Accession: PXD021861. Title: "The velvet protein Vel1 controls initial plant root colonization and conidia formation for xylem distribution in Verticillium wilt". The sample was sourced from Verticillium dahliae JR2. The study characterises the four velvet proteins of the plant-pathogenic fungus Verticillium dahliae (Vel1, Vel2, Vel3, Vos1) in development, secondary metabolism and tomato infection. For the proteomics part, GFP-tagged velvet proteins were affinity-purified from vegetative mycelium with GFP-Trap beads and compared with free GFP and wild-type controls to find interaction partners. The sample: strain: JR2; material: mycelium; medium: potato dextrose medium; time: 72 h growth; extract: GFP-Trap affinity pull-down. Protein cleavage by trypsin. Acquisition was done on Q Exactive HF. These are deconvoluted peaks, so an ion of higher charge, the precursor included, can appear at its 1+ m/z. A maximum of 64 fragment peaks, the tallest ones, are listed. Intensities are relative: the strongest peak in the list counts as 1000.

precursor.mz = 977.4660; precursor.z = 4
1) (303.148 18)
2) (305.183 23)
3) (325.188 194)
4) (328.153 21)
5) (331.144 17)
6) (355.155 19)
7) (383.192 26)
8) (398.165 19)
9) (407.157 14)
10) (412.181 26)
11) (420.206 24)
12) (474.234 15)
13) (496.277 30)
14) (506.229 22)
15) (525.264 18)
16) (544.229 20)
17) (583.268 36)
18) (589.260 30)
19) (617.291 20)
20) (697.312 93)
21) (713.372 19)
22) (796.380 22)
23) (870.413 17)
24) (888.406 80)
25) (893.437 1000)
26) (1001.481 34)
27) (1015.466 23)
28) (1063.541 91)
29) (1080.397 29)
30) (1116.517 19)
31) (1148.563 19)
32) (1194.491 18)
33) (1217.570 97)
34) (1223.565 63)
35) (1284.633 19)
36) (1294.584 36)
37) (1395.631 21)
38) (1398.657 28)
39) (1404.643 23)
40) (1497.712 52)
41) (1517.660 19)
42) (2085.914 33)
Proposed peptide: VGDSFPEGVIFSYVPVQPETSEFTAC[+57.0215]GIPVNYDASK
Posterior probability: 90%
Theoretical neutral mass: 3905.8346 Da
Share of listed intensity explained: 87%
Bonds covered: 17 of 35
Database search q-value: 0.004
Protein match: Thioredoxin peroxidase (BJF96_g8783, A0A2J8E1W9)
Protein positions: 5-40
Precursor neutral mass: 3905.835 Da
Stretches of unproven order: V1-F5, P6-V9, S12-Y13, P15-Q17, P18-F23, G27-I28, A34-K36
What each peak is:
305.183 → y3
325.188 → int PVQ
331.144 → int C[+57.0215]GI
383.192 → int PEGV
407.157 → int GDSF
420.206 → y4
474.234 → int PVNY
496.277 → int PEGVI
506.229 → b5
583.268 → y5
589.260 → int PVNYD
697.312 → y6
796.380 → y7
870.413 → b9-H2O
888.406 → b9
893.437 → y8
1001.481 → b10
1063.541 → y10
1148.563 → b11
1217.570 → b12-H2O
1223.565 → y11
1294.584 → y12
1395.631 → y13
1398.657 → b13
1497.712 → b14
2085.914 → y19